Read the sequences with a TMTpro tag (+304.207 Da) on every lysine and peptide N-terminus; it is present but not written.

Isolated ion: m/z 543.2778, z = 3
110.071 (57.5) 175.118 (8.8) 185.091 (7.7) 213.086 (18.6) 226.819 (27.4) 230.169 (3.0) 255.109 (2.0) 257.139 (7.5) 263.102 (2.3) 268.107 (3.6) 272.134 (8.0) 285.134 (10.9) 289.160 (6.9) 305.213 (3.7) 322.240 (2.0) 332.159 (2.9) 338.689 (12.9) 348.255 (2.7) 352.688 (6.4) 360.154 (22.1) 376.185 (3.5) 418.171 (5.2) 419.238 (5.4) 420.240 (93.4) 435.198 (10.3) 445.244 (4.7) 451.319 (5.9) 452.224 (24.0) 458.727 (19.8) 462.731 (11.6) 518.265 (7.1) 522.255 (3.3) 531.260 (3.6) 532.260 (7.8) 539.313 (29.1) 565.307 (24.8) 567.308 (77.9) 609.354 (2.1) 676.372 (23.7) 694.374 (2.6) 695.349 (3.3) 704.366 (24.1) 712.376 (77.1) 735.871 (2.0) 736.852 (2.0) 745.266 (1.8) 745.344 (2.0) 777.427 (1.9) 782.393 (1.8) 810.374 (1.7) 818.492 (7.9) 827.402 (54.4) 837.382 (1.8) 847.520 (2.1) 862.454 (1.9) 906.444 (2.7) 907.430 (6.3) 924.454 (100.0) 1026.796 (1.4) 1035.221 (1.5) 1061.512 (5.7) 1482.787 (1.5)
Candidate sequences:
1. DFHPDFIYNR [0.99]
Mods: only the fixed ones
Calculated mass: 1626.8115 Da
Precursor mass error: +0.0 ppm
Cleavages seen: 9 of 9
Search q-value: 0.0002
Species: Bdellovibrio bacteriovorus
Measured neutral mass: 1626.812 Da
Residues whose order the peaks leave open: none
Peak labels: 110.07 [immonium H], 175.12 [y1], 185.09 [internal PD-CO], 213.09 [internal PD], 257.14 [internal FH-CO], 263.10 [internal DF], 272.13 [y2-NH3], 285.13 [internal FH], 289.16 [y2], 305.21 [cleaved tag], 352.69 [b3²⁺], 360.15 [internal PDF], 376.19 [internal DFI], 420.24 [b1], 435.20 [y3-NH3], 452.22 [y3], 458.73 [b5²⁺], 462.73 [y7²⁺], 522.26 [y8-H2O²⁺], 531.26 [y8²⁺], 532.26 [b6²⁺], 539.31 [a2], 565.31 [y4], 567.31 [b2], 676.37 [a3], 695.35 [y5-NH3], 704.37 [b3], 712.38 [y5], 810.37 [y6-NH3], 827.40 [y6], 906.44 [y7-H2O], 907.43 [y7-NH3], 924.45 [y7], 1061.51 [y8]

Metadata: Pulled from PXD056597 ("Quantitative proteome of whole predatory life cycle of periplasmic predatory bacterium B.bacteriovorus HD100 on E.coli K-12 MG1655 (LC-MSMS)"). Origin (species): Bdellovibrio bacteriovorus HD100. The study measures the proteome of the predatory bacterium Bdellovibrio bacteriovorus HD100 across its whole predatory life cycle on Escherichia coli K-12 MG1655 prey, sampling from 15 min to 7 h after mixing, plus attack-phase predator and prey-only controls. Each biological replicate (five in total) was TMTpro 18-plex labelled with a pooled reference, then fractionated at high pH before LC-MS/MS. Conditions of this sample: strain: HD100 and K-12 MG1655; material: cell pellet; genotype: wild type; medium: Ca/HEPES buffer. Cleaved with trypsin. Instrument | Orbitrap Fusion Lumos.